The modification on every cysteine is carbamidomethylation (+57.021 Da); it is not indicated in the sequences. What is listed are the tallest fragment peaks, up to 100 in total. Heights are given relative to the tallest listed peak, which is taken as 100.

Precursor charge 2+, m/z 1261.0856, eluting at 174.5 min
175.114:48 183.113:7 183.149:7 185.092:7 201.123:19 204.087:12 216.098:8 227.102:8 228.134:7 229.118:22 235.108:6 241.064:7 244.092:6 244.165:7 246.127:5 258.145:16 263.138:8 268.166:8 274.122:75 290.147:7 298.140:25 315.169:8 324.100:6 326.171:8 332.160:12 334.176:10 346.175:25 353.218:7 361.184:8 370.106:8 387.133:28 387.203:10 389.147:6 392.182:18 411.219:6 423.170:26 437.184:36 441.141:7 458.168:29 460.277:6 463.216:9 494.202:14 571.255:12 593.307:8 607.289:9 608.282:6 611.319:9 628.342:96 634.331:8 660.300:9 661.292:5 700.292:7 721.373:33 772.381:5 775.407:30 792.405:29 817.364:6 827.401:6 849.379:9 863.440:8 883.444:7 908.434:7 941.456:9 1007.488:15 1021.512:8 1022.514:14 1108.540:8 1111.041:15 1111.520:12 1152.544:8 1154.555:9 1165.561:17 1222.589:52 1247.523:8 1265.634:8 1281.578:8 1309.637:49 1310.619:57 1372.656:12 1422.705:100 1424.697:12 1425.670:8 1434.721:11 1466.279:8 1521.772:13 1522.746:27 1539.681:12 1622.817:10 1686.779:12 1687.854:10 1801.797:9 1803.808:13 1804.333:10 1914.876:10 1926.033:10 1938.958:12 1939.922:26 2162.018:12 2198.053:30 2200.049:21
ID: LCYVALDFEQ(deam)EMGTAASSSALEK
Match confidence: fair, 80%
Not ruled out: LCYVALDFEQEMGTAASSSALEK selected as M+1 (speculative, 15%)
Deamidation and a 13C precursor both add about 1 Da.
Ions assigned, taking the likeliest candidate: 460.277 (y4) | 634.331 (y6 +SS) | 721.373 (y7 +S) | 792.405 (y8 +A) | 863.440 (y9 +A) | 1021.512 (y11 +GT) | 1152.544 (y12 +M) | 1281.578 (y13 +E) | 1539.681 (y15 +EQ(deam)) | 1686.779 (y16 +F) | 1801.797 (y17 +D) | 1914.876 (y18 +L) | 274.122 (b2 +LC) | 437.184 (b3 +Y) | 607.289 (b5 +VA) | 1111.520 (b9) | 258.145 (y2-H2O) | 246.127 (a2)

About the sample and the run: The sample is from Schistosoma mansoni. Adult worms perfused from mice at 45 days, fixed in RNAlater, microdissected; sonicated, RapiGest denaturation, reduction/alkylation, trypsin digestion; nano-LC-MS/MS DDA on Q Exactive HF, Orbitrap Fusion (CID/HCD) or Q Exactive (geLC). Recorded for this sample: material: male head; time: adult, 45 days after mouse infection; sex: male. Proteolytic enzyme: trypsin.